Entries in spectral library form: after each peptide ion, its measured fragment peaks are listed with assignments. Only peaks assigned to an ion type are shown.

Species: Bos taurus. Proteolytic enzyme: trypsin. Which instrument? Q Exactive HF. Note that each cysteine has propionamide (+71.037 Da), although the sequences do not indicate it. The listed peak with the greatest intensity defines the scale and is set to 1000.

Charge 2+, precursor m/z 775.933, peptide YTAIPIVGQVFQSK
120.081;170 F immonium
129.102;38 y1-H2O
136.076;210 Y immonium
147.113;88 y1
183.149;138 internal-IP-CO
211.144;83 internal-IP
228.132;44 internal-QV
234.146;45 y2
237.123;73 a2
247.107;348 b2-H2O
265.118;123 b2
318.145;1000 b3-H2O
336.155;326 b3
421.245;246 a4
449.239;58 b4
495.290;40 internal-PIVGQ
509.269;81 y4
551.814;108 y10(2+)
594.360;93 internal-PIVGQV
608.339;70 y5
793.419;175 y7
892.485;148 y8
1102.626;798 y10
How sure: 99%

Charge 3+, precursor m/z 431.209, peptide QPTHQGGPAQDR
101.071;584 a1
110.071;271 H immonium
112.087;97 R-NH3 immonium
155.082;106 internal-GP
158.093;137 y1-NH3
175.119;908 y1
208.109;118 b2-H2O
223.611;88 b4-H2O(2+)
239.114;103 internal-TH
287.640;300 b5-H2O(2+)
288.135;233 b5-NH3(2+)
290.145;230 y2
293.650;929 y5(2+)
316.148;359 b6-H2O(2+)
316.642;347 b6-NH3(2+)
322.161;123 y6(2+)
344.661;374 b7-H2O(2+)
400.197;87 y3-H2O
401.181;135 y3-NH3
405.696;271 y8-H2O(2+)
418.204;835 y3
425.205;598 p-H2O(3+)
446.213;451 b4-H2O
447.202;214 b4-NH3
464.226;138 b4
489.240;1000 y4
575.258;192 b5-NH3
586.293;889 y5
643.312;330 y6
688.315;196 b7-H2O
689.299;807 b7-NH3
700.337;557 y7
How sure: 99%

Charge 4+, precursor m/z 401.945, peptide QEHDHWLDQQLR
158.092;123 y1-NH3
159.092;774 W immonium
175.119;1000 y1
229.118;44 internal-LD
240.097;52 b2-H2O
244.092;76 internal-DQ
253.094;45 internal-HD
271.175;85 y2-NH3
288.203;664 y2
315.124;81 b5-H2O(2+)
315.620;93 b5-NH3(2+)
399.235;288 y3-NH3
408.162;155 b6-H2O(2+)
408.657;222 b6-NH3(2+)
416.260;232 y3
417.171;81 b6(2+)
465.201;87 b7-NH3(2+)
473.710;73 b7(2+)
492.184;63 b4-H2O
493.169;102 b4-NH3
522.221;177 b8-H2O(2+)
522.715;291 b8-NH3(2+)
527.293;123 y4-NH3
531.229;120 b8(2+)
629.243;129 b5-H2O
630.227;324 b5-NH3
647.253;112 b5
816.308;116 b6-NH3
833.330;44 b6
How sure: 99%

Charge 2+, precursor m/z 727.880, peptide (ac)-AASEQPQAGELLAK
101.071;58 Q immonium
102.055;39 E immonium
129.102;64 y1-H2O
130.086;32 y1-NH3
141.066;55 internal-AS-H2O
147.113;98 y1
159.076;39 internal-AS
185.092;340 b2
189.087;56 internal-SE-CO
199.071;176 internal-SE-H2O
201.123;55 y2-NH3
217.082;162 internal-SE
218.150;155 y2
226.119;103 internal-QP
240.097;88 internal-EQ-H2O
244.129;77 a3
254.113;416 b3-H2O
258.108;70 internal-EQ
272.124;194 b3
297.155;63 internal-PQA
331.234;56 y3
345.140;110 internal-SEQ
383.156;273 b4-H2O
401.167;86 b4
416.178;31 internal-ASEQ
444.316;77 y4
463.770;130 y9(2+)
483.217;92 internal-EQPQ
511.215;34 b5-H2O
518.794;83 y10-H2O(2+)
529.225;30 b5
596.301;75 internal-PQAGEL
630.381;133 y6
701.420;112 y7
812.445;50 y8-NH3
829.474;35 y8
926.530;1000 y9
1037.561;137 y10-NH3
1054.596;46 y10
How sure: 99%